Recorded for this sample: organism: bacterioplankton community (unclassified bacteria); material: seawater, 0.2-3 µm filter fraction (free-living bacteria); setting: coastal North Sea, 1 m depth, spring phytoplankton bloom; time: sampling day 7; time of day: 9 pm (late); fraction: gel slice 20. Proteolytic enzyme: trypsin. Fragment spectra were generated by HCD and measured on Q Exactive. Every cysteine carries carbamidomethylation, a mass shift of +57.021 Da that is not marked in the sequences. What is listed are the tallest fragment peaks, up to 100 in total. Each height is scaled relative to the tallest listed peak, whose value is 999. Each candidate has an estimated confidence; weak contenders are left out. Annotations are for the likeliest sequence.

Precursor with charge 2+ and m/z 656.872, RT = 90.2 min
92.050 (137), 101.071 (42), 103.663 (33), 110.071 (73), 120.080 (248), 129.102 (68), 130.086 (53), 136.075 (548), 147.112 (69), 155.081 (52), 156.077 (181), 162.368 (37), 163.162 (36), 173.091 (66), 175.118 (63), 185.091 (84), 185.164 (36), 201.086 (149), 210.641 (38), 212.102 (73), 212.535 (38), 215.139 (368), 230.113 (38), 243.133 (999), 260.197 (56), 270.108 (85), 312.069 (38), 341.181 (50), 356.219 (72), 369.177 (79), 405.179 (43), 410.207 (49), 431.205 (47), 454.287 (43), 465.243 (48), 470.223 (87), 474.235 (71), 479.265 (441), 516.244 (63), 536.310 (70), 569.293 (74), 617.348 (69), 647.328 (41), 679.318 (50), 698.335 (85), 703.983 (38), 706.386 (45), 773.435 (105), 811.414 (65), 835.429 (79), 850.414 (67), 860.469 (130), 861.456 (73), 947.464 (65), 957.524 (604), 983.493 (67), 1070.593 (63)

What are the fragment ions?
147.112  y1
260.197  y2
617.348  y5
773.435  y7
860.469  y8
957.524  y9
479.265  y9 2+
243.133  b2
356.219  b3
129.102  y1-H2O
130.086  y1-NH3
215.139  a2
185.091  PS internal
341.181  PSGV internal
470.223  PSGVE internal
569.293  PSGVEV internal

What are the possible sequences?
LELPSGVEVEIK
Chance of being right: 99%

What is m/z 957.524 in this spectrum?
Ion: y9. m/z: 957.524. Corresponds to the last 9 residues (PSGVEVEIK), charge 1+.

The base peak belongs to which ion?
The peak at m/z 243.133 comes from b2, that is, the first 2 residues (LE), charge 1+.

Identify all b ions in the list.
b2 and b3.